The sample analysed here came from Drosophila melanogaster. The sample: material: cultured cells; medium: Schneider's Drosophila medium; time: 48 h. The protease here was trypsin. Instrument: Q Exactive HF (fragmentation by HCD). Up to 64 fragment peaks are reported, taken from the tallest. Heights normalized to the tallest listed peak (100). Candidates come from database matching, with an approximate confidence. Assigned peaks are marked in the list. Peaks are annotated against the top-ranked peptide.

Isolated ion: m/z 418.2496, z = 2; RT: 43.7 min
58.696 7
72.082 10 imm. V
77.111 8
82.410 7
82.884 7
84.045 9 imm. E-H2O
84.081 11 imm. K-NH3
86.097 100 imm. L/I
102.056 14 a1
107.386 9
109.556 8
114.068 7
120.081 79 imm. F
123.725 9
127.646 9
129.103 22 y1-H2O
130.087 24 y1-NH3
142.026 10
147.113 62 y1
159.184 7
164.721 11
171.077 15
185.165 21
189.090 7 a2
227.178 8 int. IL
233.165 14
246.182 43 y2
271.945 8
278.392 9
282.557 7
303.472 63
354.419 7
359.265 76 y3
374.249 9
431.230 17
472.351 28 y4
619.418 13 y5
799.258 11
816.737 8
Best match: ESFILVK
Probability correct: 99%
Modifications: none; Molecular formula: C40H66N8O11; Precursor mass error: -0.5 ppm; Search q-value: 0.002; Protein match: Uncharacterized protein, isoform G (Dmel\CG12065, A0A6H2EDG9); Residues: 661-667; Observed mass: 834.485 Da; Stretches of unproven order: E1-S2